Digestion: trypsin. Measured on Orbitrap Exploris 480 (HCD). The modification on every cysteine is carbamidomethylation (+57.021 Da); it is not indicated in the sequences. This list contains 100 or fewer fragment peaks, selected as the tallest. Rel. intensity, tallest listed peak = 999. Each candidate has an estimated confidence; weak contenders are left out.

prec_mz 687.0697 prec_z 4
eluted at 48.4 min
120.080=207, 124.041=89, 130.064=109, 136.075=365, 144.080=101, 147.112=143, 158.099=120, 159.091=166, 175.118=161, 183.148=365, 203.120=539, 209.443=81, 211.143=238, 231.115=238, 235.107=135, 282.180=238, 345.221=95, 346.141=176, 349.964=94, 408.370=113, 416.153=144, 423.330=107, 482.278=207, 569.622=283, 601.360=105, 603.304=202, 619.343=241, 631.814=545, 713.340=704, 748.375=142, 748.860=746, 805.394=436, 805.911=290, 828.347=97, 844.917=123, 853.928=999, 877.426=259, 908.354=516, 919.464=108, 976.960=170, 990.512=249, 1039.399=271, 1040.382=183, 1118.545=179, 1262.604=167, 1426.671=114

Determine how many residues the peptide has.
Peptide length = 24 residues.

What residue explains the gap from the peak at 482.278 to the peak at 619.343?
Gap 137.065: histidine (H), residue mass 137.059.

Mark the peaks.
120.08 Imm-F; 136.08 Imm-Y; 159.09 Imm-W; 175.12 y1+; 183.15 internal PL-CO; 203.12 a2+; 211.14 internal PL; 231.12 b2+; 235.11 internal AY; 282.18 internal PLA; 345.22 y3+; 346.14 b3+; 416.15 internal GGWD; 482.28 y4+; 569.62 y15+++; 603.30 y10++; 619.34 y5+; 631.81 y11++; 713.34 y12++; 748.38 y6+; 748.86 y13++; 805.39 y14++; 844.92 y15-H2O++; 853.93 y15++; 877.43 y7+; 908.35 b8+; 919.46 y16++; 976.96 y17++; 990.51 y8+; 1039.40 b9+; 1118.55 y9+; 1262.60 y11+

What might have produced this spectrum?
MVDFGGWDMPLAYGSQLEEHHAVR
Chance of being right: 99%

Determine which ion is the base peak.
The peak at m/z 853.928 comes from y15++, that is, the last 15 residues (PLAYGSQLEEHHAVR), charge 2+.

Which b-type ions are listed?
b2, b3, b8 and b9.